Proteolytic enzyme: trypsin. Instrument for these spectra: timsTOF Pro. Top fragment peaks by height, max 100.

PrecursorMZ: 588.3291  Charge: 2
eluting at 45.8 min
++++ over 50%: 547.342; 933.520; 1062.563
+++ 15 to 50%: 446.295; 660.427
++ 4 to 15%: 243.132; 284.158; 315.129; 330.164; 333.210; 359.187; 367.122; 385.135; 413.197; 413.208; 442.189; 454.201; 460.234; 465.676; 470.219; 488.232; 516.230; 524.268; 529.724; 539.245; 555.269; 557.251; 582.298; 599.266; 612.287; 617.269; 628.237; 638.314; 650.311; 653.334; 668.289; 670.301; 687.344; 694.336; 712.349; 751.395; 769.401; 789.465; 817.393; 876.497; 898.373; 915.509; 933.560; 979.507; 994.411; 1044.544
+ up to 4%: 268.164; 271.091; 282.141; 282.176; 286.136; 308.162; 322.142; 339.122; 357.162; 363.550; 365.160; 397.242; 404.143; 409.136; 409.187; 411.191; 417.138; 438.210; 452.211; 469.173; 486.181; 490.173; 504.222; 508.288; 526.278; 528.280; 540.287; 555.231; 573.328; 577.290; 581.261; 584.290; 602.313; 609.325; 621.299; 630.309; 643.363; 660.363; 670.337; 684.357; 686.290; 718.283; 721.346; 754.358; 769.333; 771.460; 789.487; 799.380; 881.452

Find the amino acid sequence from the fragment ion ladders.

Precursor at m/z 588.3291 and 2+, hence neutral mass 1174.644 Da.

y series, reading in from the C-terminus, initial value water plus a proton (19.018):
y ion 333.210: +314.192 = possibly K + W
y ion 446.295: +113.085 = L/I
y ion 547.342: +101.047 = T
y ion 660.427: +113.085 = L/I
y ion 789.465: +129.038 = E
y ion 876.497: +87.032 = S
y ion 933.520: +57.023 = G
y ion 1062.563: +129.043 = E
From the final y ion to the full peptide (MH+): 113.09 = L/I

b ions: N-terminus first, starting mass one proton (1.007):
b2 243.132: +242.125 = possibly E + L/I, or K + N
b ion 516.230: +273.098 = possibly C(+57.02) + L/I, or S + W

From these steps alone: LEGSELTL[314.192 Da]. Any L could be I.

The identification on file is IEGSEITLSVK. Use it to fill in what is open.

Gap 314.192 -> SVK (314.195)
Calculated mass 1174.645 Da; observed 1174.644 Da.

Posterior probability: 99%
Fragment matches: y3 333.21, y4 446.30, y5 547.34, y6 660.43, y7 789.47, y8 876.50, y9 933.52, y10 1062.56, b2 243.13, b5 516.23, y7-18 771.46, y9-18 915.51, y10-18 1044.54, b3-18 282.14, b7-18 712.35, a5 488.23, int SEI 330.16